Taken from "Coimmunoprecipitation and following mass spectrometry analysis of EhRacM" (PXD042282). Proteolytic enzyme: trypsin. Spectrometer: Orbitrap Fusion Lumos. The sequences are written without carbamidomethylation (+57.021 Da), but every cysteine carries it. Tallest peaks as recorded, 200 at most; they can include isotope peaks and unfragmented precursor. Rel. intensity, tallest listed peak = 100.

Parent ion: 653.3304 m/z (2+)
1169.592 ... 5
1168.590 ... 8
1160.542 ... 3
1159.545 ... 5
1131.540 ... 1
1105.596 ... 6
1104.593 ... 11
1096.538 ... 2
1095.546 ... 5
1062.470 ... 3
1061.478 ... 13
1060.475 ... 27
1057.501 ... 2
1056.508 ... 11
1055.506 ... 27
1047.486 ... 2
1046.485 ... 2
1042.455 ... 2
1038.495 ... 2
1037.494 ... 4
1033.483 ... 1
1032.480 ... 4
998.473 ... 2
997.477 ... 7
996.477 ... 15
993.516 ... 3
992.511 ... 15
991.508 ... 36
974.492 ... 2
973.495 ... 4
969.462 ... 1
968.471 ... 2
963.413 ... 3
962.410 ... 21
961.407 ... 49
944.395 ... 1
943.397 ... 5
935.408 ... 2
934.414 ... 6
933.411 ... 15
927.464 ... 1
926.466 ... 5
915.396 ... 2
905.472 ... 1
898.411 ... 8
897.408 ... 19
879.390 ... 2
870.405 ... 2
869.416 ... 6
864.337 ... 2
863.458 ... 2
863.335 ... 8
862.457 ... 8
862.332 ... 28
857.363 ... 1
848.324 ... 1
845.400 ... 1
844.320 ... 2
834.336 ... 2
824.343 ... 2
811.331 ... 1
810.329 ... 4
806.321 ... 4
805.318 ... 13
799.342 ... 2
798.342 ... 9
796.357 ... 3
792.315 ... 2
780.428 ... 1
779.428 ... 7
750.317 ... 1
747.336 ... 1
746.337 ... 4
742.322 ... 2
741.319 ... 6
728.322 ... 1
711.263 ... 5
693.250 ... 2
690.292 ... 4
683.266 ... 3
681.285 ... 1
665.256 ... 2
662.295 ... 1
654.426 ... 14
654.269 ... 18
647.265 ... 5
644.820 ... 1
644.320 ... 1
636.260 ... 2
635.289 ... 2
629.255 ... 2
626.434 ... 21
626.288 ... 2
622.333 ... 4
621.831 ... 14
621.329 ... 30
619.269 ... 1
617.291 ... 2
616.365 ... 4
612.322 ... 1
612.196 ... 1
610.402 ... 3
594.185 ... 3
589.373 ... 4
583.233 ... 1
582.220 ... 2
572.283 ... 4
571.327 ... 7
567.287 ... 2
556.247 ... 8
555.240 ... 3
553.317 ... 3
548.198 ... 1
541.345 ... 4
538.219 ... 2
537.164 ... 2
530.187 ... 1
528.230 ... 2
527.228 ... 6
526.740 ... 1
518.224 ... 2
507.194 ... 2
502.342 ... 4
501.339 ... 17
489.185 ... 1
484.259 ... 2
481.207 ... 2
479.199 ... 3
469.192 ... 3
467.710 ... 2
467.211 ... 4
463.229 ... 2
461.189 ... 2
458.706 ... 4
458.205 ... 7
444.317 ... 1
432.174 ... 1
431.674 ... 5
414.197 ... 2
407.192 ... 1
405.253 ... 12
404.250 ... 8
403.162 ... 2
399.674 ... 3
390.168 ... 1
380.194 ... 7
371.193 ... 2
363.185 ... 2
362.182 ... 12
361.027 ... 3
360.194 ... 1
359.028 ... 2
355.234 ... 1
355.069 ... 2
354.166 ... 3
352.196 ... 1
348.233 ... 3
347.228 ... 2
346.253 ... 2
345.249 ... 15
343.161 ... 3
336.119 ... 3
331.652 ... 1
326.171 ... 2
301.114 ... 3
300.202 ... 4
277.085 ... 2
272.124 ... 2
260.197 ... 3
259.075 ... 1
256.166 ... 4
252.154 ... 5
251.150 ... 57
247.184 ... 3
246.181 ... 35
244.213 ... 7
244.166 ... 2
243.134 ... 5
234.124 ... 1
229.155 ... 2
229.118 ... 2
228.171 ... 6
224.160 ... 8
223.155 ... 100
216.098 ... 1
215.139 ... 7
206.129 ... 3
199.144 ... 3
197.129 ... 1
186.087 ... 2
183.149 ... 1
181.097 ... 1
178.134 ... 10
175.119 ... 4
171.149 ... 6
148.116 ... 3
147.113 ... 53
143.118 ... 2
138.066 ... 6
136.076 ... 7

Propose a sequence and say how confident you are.
HIEM[Oxidation]YDGVVVK
Match confidence: confident, 99%

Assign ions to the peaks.
223.155	a(2)
251.150	b(2)
147.113	y(1)
961.407	b(8)
991.508	y(9)-CH4SO
246.181	y(2)
621.329	p-CH4SO²⁺
862.332	b(7)
1055.506	y(9)
1060.475	b(9)
962.410	b(8) isotope
897.408	b(8)-CH4SO
501.339	y(5)
933.411	a(8)
996.477	b(9)-CH4SO
345.249	y(3)
992.511	y(9)-CH4SO isotope
621.831	p-CH4SO²⁺ isotope
1061.478	b(9) isotope
805.318	b(6)
362.182	b(3)-H2O
1056.508	y(9) isotope
1104.593	y(10)-CH4SO
798.342	b(7)-CH4SO
898.411	b(8)-CH4SO isotope
1168.590	y(10)
863.335	b(7) isotope
224.160	a(2) isotope
380.194	b(3)
215.139	internal IE-CO
136.076	imm Y
779.428	y(7)
997.477	b(9)-CH4SO isotope
527.228	b(4)
934.414	a(8) isotope
1105.596	y(10)-CH4SO isotope
228.171	y(2)-H2O
171.149	internal VV-CO
741.319	b(6)-CH4SO
431.674	b(7)²⁺
1159.545	b(10)
252.154	b(2) isotope
243.134	internal IE
926.466	y(8)
1169.592	y(10) isotope
1095.546	b(10)-CH4SO
943.397	b(8)-H2O
1032.480	a(9)
1037.494	y(9)-H2O
256.166	internal GVV
806.321	b(6) isotope
690.292	b(5)
502.342	y(5) isotope
616.365	y(6)
622.333	p-CH4SO²⁺ 2nd isotope
963.413	b(8) 2nd isotope
247.184	y(2) isotope
148.116	y(1) isotope
336.119	internal YDG
993.516	y(9)-CH4SO 2nd isotope
199.144	internal VV
1160.542	b(10) isotope
799.342	b(7)-CH4SO isotope
346.253	y(3) isotope
463.229	b(4)-CH4SO
626.288	b(5)-CH4SO
864.337	b(7) 2nd isotope
1038.495	y(9)-H2O isotope
277.085	internal EM[Oxidation]
998.473	b(9)-CH4SO 2nd isotope
403.162	b(6)²⁺
528.230	b(4) isotope
363.185	b(3)-H2O isotope
229.155	y(2)-NH3
371.193	internal DGVV
742.322	b(6)-CH4SO isotope
481.207	b(8)²⁺
272.124	internal DGV
780.428	y(7) isotope
444.317	y(4)
927.464	y(8) isotope
432.174	b(7)²⁺ isotope
259.075	internal EM[Oxidation]-H2O
355.234	internal GVVV
390.168	internal IEM[Oxidation]
644.820	p-NH3²⁺
644.320	p-H2O²⁺
352.196	a(3)
662.295	a(5)
1033.483	a(9) isotope
944.395	b(8)-H2O isotope

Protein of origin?
60S ribosomal protein L9, putative (EHI_126140, C4LVZ9), residues 133 to 143 (other genes whose proteins hold it: 1).

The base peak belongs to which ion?
The peak at m/z 223.155 belongs to a(2), i.e. the first 2 residues (HI), charge 1+, minus CO.